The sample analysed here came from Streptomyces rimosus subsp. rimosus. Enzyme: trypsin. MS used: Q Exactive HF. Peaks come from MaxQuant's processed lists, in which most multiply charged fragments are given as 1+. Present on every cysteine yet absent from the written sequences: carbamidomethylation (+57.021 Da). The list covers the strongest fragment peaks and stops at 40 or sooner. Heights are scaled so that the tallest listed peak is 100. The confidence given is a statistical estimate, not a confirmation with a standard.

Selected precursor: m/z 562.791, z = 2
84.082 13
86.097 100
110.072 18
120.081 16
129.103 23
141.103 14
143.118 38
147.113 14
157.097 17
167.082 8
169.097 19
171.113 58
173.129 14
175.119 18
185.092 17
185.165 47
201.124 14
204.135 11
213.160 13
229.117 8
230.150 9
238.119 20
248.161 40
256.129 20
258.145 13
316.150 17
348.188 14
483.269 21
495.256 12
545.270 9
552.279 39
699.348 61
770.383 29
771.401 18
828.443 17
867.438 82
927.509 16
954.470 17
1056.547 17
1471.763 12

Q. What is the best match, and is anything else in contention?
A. VASPAFGFGSGK [99%]

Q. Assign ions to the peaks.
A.
mz,ion
84.082,immonium K-NH3
120.081,immonium F
129.103,y_1-H2O
141.103,internal PA-CO
143.118,a_2
147.113,y_1
157.097,internal SP-CO
167.082,internal SP-H2O
169.097,internal PA
171.113,b_2
185.092,internal SP
204.135,y_2
230.150,a_3
238.119,internal ASP-H2O
256.129,internal ASP
258.145,b_3
348.188,y_4
495.256,y_5
552.279,y_6
699.348,y_7
770.383,y_8
867.438,y_9
954.470,y_10

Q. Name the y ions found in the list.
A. y1, y2, y4, y5, y6, y7, y8, y9 and y10.

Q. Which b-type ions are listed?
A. b2 and b3.